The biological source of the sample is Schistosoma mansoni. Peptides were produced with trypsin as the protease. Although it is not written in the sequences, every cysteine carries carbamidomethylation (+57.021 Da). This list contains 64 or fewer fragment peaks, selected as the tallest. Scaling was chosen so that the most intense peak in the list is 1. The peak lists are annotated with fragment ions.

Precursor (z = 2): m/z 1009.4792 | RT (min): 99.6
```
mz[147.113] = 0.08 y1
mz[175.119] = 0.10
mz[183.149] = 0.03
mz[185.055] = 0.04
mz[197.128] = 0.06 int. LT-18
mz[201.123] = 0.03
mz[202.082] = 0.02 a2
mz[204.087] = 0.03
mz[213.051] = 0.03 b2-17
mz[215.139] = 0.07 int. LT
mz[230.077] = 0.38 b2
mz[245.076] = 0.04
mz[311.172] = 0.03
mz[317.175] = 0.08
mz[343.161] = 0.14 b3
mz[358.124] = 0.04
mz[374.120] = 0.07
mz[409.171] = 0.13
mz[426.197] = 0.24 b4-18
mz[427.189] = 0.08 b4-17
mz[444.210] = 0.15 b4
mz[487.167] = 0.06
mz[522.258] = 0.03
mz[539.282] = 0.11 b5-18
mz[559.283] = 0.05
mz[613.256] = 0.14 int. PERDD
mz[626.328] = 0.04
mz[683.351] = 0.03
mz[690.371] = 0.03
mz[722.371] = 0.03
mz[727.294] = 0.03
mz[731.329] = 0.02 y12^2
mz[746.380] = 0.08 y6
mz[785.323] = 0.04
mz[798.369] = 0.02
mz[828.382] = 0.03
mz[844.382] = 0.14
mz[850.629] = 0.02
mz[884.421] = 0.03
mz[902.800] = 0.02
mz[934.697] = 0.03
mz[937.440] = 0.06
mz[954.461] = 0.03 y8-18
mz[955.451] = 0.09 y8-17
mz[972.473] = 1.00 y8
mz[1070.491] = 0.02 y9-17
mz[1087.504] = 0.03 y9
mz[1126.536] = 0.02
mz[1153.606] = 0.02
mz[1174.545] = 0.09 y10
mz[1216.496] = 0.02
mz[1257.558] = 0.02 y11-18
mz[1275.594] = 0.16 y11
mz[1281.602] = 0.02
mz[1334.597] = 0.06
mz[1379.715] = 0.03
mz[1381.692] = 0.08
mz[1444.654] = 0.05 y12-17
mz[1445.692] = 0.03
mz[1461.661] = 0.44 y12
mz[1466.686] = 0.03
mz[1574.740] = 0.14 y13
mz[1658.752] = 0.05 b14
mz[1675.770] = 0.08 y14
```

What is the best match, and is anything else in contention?
DNLTLWTSDPERDDNVK (prob. 99%)